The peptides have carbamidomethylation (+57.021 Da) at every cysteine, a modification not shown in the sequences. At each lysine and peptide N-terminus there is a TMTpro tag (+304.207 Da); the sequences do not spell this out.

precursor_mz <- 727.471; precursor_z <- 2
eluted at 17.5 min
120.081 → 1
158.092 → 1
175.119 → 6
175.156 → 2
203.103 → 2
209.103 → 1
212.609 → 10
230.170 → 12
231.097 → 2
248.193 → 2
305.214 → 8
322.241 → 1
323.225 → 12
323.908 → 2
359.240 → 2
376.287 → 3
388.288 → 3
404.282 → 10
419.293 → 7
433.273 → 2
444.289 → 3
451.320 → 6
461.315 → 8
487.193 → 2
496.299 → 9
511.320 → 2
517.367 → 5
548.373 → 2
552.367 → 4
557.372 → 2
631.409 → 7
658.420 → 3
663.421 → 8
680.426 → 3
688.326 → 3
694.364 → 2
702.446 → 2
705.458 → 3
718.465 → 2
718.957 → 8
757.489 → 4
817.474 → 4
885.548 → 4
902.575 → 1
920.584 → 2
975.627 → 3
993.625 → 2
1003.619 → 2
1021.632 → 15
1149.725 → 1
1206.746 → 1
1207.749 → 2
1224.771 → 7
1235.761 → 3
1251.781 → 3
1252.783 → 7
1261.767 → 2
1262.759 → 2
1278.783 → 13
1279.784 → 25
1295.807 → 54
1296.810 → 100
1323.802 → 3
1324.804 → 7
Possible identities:
* RLTVQTK 0.90
PTMs: only the fixed ones | Theoretical neutral mass: 1452.9273 Da | Explained intensity: 13% | Cleavages seen: 4 of 6 | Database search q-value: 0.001 | Protein: Spectrin beta chain (Sptbn1, A6JQC5) | Residues: 1460-1466 | Species: Rattus norvegicus | Neutral mass: 1452.927 Da | Order not fixed by the main ion series: L2-V4
Assignments: tag ion 305.21, y1 451.32, b1 461.32, y2 552.37, b2-NH3 557.37, b3-NH3 658.42, y3 680.43, p-H2O++ 718.47, p-NH3++ 718.96, b4-NH3 757.49, b5-NH3 885.55, b5 902.58, a6 975.63, y6 993.63, b6 1003.62

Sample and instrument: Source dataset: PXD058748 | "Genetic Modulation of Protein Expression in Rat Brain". The biological source of the sample is Rattus norvegicus. Conditions of this sample: material: whole brain. Proteolytic enzyme: trypsin. Instrument and fragmentation method: Orbitrap Fusion, HCD.